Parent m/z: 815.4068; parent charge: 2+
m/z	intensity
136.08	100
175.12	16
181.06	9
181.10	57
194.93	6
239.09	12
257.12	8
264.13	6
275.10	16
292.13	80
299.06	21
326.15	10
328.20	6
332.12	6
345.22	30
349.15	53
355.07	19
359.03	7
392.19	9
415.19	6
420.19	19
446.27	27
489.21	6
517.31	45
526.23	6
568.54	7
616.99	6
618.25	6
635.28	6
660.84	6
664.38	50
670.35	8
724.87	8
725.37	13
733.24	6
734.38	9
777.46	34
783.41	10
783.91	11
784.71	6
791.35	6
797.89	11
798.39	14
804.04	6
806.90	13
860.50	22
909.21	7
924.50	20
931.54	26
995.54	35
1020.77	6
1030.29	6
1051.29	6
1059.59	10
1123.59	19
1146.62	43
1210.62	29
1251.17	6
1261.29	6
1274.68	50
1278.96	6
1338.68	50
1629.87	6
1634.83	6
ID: YQGASQAM[Oxidation]LFATGLR, secure
Elemental formula: C71H112N20O22S; Calculated monoisotopic mass: 1628.7981 Da; Precursor error: +0.6 ppm; Protein match: dihydroxy-acid dehydratase (CHLRE_03g206600v5, A8IX80); Residues: 59-73; Species: Chlamydomonas reinhardtii
Peak assignments: 175.12 is y1 | 345.22 is y3 | 446.27 is y4 | 517.31 is y5 | 664.38 is y6 | 777.46 is y7 | 924.50 is y8 | 995.54 is y9 | 1123.59 is y10 | 1210.62 is y11 | 1338.68 is y13 | 292.13 is b2 | 349.15 is b3 | 420.19 is b4 | 635.28 is b6 | 328.20 is y3-17 | 860.50 is y8-64 | 931.54 is y9-64 | 1059.59 is y10-64 | 1146.62 is y11-64 | 1274.68 is y13-64 | 660.84 is y13-18^2 | 724.87 is y14-18^2 | 275.10 is b2-17 | 332.12 is b3-17 | 489.21 is b5-18 | 618.25 is b6-17 | 264.13 is a2 | 392.19 is a4 | 783.41 is prec-64^2 | 806.90 is prec-17^2 | 257.12 is internal QGA | 136.08 is imm Y | 725.37 is y14-18^2 M+1 | 783.91 is prec-64^2 M+1

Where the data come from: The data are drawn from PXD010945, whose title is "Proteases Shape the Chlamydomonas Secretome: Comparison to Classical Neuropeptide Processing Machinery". This sample is of Chlamydomonas reinhardtii origin. Conditions of this sample: material: soluble secretome of mating gametes; extract: SDS-PAGE gel slice, tryptic digest. Protease for the digest: trypsin. The mass spectrometer was Orbitrap Fusion.